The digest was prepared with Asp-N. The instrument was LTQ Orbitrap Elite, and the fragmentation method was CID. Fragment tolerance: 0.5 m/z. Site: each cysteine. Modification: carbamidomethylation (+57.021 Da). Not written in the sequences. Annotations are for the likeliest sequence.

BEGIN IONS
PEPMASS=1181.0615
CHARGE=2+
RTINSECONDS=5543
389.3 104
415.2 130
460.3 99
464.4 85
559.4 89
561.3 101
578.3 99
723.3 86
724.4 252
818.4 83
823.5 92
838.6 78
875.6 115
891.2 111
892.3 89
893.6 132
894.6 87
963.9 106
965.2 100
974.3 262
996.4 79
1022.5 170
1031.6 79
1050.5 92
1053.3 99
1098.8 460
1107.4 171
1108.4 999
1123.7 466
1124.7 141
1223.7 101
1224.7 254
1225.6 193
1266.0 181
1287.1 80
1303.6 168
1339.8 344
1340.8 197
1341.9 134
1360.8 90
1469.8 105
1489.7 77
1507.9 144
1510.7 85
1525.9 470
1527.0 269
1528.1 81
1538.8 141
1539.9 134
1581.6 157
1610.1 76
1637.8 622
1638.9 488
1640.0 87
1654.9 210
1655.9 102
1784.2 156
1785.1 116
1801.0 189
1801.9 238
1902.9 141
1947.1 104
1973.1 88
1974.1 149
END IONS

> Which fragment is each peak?
ion	m/z
y3	389.3
b3	415.2
y4	460.3
y5	561.3
b4	578.3
y6	724.4
b6-H2O	818.4
y7	823.5
b7-H2O	875.6
b7	893.6
y17-H2O^2	965.2
y17^2	974.3
b8	1022.5
b19-H2O^2	1098.8
y10	1123.7
y10 iso1	1124.7
y11	1224.7
y11 iso1	1225.6
y12	1339.8
y12 iso1	1340.8
y14-H2O	1507.9
y14	1525.9
y14 iso1	1527.0
b13	1538.8
b13 iso1	1539.9
a14	1610.1
b14	1637.8
b14 iso1	1638.9
y15	1654.9
y15 iso1	1655.9
y16	1784.2
y16 iso1	1785.1
b15	1801.0
b15 iso1	1801.9
y17	1947.1
b17	1973.1

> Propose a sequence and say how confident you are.
DWLYEEGEDTTKAVYTAKLE
Certainty: almost certain, 99%

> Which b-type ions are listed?
b3, b4, b7, b8, b13, b14, b15 and b17.